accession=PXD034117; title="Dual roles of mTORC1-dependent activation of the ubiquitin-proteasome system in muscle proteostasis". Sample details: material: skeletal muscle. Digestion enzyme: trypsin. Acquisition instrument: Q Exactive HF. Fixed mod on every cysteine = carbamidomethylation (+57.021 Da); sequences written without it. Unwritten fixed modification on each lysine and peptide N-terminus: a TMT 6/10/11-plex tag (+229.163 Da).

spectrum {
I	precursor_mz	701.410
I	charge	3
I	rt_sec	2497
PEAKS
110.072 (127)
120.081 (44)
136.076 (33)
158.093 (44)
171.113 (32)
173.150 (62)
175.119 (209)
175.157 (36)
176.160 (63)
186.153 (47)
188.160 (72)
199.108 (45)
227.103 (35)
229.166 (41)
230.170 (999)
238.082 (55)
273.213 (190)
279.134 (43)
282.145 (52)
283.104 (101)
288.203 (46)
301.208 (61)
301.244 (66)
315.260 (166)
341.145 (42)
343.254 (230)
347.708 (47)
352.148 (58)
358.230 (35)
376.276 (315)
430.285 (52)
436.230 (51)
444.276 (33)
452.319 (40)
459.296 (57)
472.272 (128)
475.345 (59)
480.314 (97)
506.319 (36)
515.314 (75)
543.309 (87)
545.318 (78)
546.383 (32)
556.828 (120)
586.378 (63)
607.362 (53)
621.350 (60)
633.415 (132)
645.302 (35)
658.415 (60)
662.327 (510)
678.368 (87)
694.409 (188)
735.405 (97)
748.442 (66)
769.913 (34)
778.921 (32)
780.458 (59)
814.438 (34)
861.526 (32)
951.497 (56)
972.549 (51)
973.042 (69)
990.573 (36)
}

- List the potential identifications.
  AGNAPKDEIDSAVK
Confidence: very high

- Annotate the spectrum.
  m/z 230.170: intact tag
m/z 273.213: a1
m/z 301.208: b1
m/z 358.230: b2
m/z 376.276: y1
m/z 444.276: a3
m/z 472.272: b3
m/z 475.345: y2
m/z 515.314: a4
m/z 543.309: b4
m/z 546.383: y3
m/z 556.828: b7(2+)
m/z 621.350: b8(2+)
m/z 633.415: y4
m/z 735.405: b10(2+)
m/z 748.442: y5
m/z 769.913: b11-H2O(2+)
m/z 778.921: b11(2+)
m/z 780.458: y10(2+)
m/z 814.438: b12(2+)
m/z 861.526: y6
m/z 972.549: y7-H2O
m/z 990.573: y7

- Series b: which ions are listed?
  b1, b2, b3, b4, b7, b8, b10, b11 and b12.